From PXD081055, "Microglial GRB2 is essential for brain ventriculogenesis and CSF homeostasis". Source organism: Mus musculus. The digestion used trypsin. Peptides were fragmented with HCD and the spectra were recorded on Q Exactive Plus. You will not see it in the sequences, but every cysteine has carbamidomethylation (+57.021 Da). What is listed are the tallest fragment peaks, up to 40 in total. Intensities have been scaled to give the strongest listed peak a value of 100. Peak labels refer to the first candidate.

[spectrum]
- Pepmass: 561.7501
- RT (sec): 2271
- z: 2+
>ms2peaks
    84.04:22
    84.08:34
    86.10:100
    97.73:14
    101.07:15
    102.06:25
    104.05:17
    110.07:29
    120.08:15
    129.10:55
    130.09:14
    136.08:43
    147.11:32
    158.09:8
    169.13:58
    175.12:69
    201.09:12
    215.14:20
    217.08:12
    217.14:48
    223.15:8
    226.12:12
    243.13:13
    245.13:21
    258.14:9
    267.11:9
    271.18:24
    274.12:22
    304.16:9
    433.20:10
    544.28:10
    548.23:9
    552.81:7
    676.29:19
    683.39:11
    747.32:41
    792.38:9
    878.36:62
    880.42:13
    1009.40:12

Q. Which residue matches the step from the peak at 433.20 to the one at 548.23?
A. For a gap of 115.03, the match is aspartate (D), with residue mass 115.03.

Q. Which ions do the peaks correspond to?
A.
84.04: immonium E-H2O
86.10: immonium L/I
101.07: immonium Q
102.06: immonium E
104.05: immonium M
158.09: y1-NH3
175.12: y1
217.14: a2
245.13: b2
304.16: y2
433.20: y3
548.23: y4
676.29: y5
747.32: y6
878.36: y7
1009.40: y8

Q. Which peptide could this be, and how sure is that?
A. LMMAQDEER (confidence 99%)

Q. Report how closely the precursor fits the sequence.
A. The expected m/z is 561.7495, making the error +1.0 ppm.

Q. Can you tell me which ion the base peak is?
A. The peak at m/z 86.10 is immonium L/I: the immonium ion of leucine or isoleucine.

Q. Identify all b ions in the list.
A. b2.

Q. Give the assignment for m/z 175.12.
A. At m/z 175.12: y1, corresponding to the last residue (R), charge 1+.